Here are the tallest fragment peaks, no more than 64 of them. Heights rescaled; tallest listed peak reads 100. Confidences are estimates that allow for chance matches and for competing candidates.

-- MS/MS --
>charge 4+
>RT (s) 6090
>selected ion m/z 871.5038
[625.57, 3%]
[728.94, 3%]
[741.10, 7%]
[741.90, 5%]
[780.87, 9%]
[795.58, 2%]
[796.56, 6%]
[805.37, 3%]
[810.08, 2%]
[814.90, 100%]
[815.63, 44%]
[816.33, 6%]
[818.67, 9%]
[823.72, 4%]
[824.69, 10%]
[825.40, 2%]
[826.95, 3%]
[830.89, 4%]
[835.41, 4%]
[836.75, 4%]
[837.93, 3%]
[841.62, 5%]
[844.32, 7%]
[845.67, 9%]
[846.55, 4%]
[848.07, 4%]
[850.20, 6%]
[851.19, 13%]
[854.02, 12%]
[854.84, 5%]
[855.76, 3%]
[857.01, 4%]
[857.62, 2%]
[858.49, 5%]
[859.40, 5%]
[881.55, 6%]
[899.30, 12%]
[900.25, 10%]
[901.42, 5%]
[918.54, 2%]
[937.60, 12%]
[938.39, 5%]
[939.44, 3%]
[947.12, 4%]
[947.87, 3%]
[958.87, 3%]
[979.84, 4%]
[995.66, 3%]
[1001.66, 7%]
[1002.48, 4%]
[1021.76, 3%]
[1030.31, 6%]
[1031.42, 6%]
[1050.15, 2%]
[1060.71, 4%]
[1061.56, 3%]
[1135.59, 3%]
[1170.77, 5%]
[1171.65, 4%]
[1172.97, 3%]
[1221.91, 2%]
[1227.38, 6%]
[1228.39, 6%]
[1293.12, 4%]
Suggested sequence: (cam)-VFPPNLEKPTLAIIGLIQPLGAIMPISELQGR 0.25
Precursor neutral mass: 3481.986 Da
Identified fragments:
m/z 815.63: b15-H2O^2+
m/z 824.69: b15^2+
m/z 899.30: y8
m/z 937.60: b17^2+
m/z 1030.31: y9

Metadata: The digestion used trypsin. Ions fragmented via CID. Expect fragment mass errors of up to 0.5 m/z.